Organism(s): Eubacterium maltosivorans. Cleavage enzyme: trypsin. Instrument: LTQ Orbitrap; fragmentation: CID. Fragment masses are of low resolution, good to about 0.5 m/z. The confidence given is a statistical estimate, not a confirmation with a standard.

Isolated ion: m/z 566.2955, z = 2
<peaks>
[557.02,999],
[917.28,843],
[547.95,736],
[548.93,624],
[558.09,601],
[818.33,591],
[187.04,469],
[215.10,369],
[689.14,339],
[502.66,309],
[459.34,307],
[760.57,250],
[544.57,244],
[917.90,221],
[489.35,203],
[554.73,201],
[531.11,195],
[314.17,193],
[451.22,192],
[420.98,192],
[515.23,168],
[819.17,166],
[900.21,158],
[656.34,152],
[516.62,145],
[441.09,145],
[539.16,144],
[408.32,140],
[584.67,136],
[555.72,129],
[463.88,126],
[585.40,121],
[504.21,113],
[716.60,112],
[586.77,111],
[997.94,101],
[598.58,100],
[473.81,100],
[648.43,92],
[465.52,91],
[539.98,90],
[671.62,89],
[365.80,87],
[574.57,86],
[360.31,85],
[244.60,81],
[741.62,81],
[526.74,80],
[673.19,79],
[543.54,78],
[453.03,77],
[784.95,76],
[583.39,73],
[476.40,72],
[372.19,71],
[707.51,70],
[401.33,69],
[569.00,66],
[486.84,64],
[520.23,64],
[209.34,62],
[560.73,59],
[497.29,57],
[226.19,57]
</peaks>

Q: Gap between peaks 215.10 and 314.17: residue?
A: With a residue mass of 99.07, valine (V) matches the gap of 99.07.

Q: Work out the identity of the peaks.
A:
mz,ion
372.19,y3
459.34,y4
689.14,y6
818.33,y7
917.28,y8
215.10,b2
314.17,b3
673.19,b6
226.19,y2-H2O
187.04,a2
557.02,precursor-H2O²⁺
819.17,y7 13C

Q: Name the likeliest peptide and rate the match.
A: TLVEDDSKPK (secure)

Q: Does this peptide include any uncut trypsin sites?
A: Zero missed sites.

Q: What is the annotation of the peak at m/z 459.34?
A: The ion observed at m/z 459.34 is y4. It represents the last 4 residues (SKPK), charge 1+.